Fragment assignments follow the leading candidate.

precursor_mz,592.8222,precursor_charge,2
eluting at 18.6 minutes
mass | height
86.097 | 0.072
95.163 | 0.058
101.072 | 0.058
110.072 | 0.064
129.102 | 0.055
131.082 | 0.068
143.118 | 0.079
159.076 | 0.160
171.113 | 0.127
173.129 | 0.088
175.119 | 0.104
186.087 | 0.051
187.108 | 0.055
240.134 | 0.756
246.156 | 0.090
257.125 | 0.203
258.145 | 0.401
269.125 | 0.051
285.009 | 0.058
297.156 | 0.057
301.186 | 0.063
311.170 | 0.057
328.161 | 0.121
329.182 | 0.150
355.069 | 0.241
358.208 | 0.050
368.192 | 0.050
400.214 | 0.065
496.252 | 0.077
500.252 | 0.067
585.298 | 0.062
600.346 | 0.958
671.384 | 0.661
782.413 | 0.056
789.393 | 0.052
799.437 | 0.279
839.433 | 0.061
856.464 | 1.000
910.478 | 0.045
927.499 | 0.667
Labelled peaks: 175.119 y(1), 246.156 y(2), 600.346 y(6), 671.384 y(7), 799.437 y(8), 856.464 y(9), 927.499 y(10), 159.076 b(2), 258.145 b(3), 329.182 b(4), 585.298 b(7), 782.413 y(8)-NH3, 839.433 y(9)-NH3, 910.478 y(10)-NH3, 240.134 b(3)-H2O, 311.170 b(4)-H2O, 368.192 b(5)-H2O, 496.252 b(6)-H2O, 131.082 a(2), 301.186 a(4), 143.118 int. VA-CO, 171.113 int. VA, 186.087 int. GQ, 187.108 int. SV, 257.125 int. AGQ, 297.156 int. QAP, 328.161 int. AGQA, 101.072 imm Q
Sequence: ASVAGQAPTGVAR
Assignment confidence: 0.99
Formula: C49H85N17O17
Calculated mass: 1183.6309 Da
Explained intensity: 88%
Backbone bonds with an ion: 8 of 12
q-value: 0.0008
Protein: Heavy metal translocating P-type ATPase (Pden_3297, A1B781)
Residues whose order the peaks leave open: A1-S2, P8-V11

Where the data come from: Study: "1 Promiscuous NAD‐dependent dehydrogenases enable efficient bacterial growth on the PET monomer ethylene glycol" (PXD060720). The biological source of the sample is Paracoccus denitrificans SD1. The sample: material: cells. Proteins were subjected to digestion with trypsin. Setup: Orbitrap Exploris 480, HCD.